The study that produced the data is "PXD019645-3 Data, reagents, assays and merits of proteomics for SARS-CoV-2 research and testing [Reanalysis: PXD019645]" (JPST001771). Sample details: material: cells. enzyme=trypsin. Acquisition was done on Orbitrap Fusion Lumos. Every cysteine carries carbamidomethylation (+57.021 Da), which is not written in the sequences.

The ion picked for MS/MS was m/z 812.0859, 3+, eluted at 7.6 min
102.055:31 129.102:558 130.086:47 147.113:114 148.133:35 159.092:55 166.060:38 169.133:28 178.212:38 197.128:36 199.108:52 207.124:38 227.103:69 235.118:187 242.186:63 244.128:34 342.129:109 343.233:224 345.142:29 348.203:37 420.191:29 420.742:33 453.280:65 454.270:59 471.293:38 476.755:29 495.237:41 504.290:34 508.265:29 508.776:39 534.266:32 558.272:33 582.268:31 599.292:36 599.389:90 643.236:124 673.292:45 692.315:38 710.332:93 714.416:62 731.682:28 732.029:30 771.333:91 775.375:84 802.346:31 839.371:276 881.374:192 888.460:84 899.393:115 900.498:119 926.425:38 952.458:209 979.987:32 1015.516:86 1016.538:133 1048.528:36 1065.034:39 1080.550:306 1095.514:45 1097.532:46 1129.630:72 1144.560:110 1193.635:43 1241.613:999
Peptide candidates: {"IKPHLM(+15.99)SQELPEDWDKQPVK": 0.99}
Formula: C109H172N28O33S | Precursor error: -0.1 ppm | Cleavages seen: 13 of 19 | Neutral mass: 2433.236 Da | Order not shown by the fragments: I1-K2, L5-E9, P18-V19
Annotation: 1241.613 [y10], 129.102 [y1-H2O], 1080.550 [b9], 343.233 [y3], 235.118 [int PH], 643.236 [int PEDWD], 900.498 [y7], 147.113 [y1], 1144.560 [y9], 342.129 [int PED], 710.332 [int PHLM(+15.99)SQ], 771.333 [int PEDWDK], 599.389 [y5], 1015.516 [y8], 1129.630 [b10-CH4SO], 227.103 [int PE], 453.280 [y4-H2O], 242.186 [b2], 714.416 [y6], 454.270 [y4-NH3], 159.092 [imm W], 199.108 [int PE-CO], 130.086 [y1-NH3], 1193.635 [b10], 495.237 [int PHLM(+15.99)], 471.293 [y4], 207.124 [int PH-CO], 348.203 [int PHL], 197.128 [int PV], 1048.528 [y17^2+], 244.128 [int DK], 979.987 [y16^2+], 582.268 [int PHLM(+15.99)S], 102.055 [imm E], 508.265 [y8^2+], 345.142 [int SQE], 169.133 [int PV-CO]